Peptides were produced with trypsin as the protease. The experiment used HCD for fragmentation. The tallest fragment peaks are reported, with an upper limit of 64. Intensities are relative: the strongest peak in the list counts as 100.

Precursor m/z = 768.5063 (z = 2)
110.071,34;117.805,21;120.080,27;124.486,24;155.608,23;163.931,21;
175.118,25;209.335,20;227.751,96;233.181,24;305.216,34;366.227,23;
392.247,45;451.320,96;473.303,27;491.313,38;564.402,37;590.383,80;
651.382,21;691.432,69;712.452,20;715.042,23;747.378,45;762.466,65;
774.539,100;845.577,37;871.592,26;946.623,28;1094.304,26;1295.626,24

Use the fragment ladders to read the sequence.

Neutral mass 1534.998 Da (precursor m/z 768.5063, 2+).

With water plus a proton (19.018) as the starting point, the y ladder from the C-terminus reads:
y1 451.320: +432.302 = K(+304.21)
y2 564.402: +113.082 = L/I
y4 774.539: +210.137 = a mass that would fit L/I + P
y5 845.577: +71.038 = A
y6 946.623: +101.046 = T
Taking the last y ion from MH+ leaves 589.38 = a gap, not read here

b-ion series, N-terminus onward, starting at 1.007 (a proton):
b1 392.247: +391.240 = S with the terminal +304.21
b2 491.313: +99.066 = V
b3 590.383: +99.070 = V
b4 691.432: +101.049 = T
b5 762.466: +71.034 = A

Together the steps give (+304.21)-SVVTA[gap 210.137]LK(+304.21), with each open stretch written as its mass. Read L as L or I.

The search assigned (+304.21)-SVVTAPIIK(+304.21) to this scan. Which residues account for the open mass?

210.137 = PI (calculated 210.137)
Its calculated mass is 1534.994 Da, and the precursor gives 1534.998.

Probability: 99%
Ions assigned: y(4) (774.54) | y(1) (451.32) | b(3) (590.38) | b(4) (691.43) | b(5) (762.47) | b(1) (392.25) | b(2) (491.31) | y(5) (845.58) | y(2) (564.40) | whole tag (305.22) | y(6) (946.62) | b(2)-H2O (473.30)